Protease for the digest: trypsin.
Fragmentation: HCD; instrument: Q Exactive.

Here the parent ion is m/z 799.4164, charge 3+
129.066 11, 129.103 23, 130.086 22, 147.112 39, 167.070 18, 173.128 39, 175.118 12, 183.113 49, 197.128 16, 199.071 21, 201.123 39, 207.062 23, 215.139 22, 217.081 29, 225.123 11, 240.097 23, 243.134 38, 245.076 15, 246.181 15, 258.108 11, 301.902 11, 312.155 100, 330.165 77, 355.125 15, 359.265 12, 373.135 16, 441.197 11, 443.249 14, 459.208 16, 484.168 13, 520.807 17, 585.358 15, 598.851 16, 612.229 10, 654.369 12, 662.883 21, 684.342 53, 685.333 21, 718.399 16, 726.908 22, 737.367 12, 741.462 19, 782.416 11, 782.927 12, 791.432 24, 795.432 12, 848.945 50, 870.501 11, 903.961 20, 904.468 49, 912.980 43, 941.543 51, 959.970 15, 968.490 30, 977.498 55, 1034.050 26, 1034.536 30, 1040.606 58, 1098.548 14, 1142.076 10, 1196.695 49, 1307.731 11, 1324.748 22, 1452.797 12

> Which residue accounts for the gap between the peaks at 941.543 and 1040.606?
The gap amounts to 99.063; the matching residue is valine (V) at residue mass 99.068.

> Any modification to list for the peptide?
No, nothing to report.

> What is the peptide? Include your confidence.
  LSELEQDEQQGVVAERPELVK (almost certain, 99%)

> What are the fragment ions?
y1-H2O = 129.103, y1-NH3 = 130.086, y1 = 147.112, a2 = 173.128, b2-H2O = 183.113, SE-H2O internal = 199.071, b2 = 201.123, EL-CO internal = 215.139, SE internal = 217.081, EL-H2O internal = 225.123, EQ-H2O internal = 240.097, EL internal = 243.134, DE internal = 245.076, y2 = 246.181, EQ internal = 258.108, b3-H2O = 312.155, b3 = 330.165, EQD-H2O internal = 355.125, y3 = 359.265, EQD internal = 373.135, b4 = 443.249, SELE internal = 459.208, y9^2 = 520.807, y5 = 585.358, y11^2 = 598.851, y12-NH3^2 = 654.369, y12^2 = 662.883, y13-NH3^2 = 718.399, y13^2 = 726.908, y6 = 741.462, y14-NH3^2 = 782.927, y14^2 = 791.432, y15^2 = 848.945, y7 = 870.501, y16-H2O^2 = 903.961, y16-NH3^2 = 904.468, y16^2 = 912.980, y8 = 941.543, y17-H2O^2 = 968.490, y17^2 = 977.498, y9 = 1040.606, y19^2 = 1098.548, y20^2 = 1142.076, y11 = 1196.695, y12-NH3 = 1307.731, y12 = 1324.748

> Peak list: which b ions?
b2, b3 and b4.

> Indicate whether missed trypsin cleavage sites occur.
The peptide contains none.

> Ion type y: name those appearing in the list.
y1, y2, y3, y5, y6, y7, y8, y9, y11, y12, y13, y14, y15, y16, y17, y19 and y20.